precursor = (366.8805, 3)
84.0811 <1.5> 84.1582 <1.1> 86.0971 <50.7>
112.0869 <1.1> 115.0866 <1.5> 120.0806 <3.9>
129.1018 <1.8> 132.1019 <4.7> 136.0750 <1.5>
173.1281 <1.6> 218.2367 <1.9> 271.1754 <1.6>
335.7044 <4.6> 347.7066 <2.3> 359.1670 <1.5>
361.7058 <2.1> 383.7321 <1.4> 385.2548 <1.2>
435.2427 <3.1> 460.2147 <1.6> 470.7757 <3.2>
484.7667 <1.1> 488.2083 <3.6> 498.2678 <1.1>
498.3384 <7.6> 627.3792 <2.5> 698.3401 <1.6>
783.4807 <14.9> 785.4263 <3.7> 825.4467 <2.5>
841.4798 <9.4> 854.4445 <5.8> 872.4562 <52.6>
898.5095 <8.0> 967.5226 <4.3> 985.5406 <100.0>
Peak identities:
ion	m/z
y1 +L	132.10
y4 +PLR	498.34
y5 +E	627.38
y6 +R	783.48
y7 +D	898.51
y8 +S	985.54
b6	698.34
b8 +LR	967.52
y2-NH3	271.18
y6-NH3(2+)	383.73
y8-NH3(2+)	484.77
a2	173.13
internal-SDR	359.17
internal-SDRE	488.21
immonium L/I	86.10
immonium R-NH3	112.09
Assignment: LSDREPLRL
How sure: confident, 99%
Could also be: nothing close
PTMs: none | Precursor mass error: +0.3 ppm

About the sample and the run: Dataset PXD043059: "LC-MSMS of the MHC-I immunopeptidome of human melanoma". Sample origin: Homo sapiens. Recorded for this sample: extract: MHC class I immunoprecipitated peptides. The samples were not digested with a protease. MS used: orbitrap.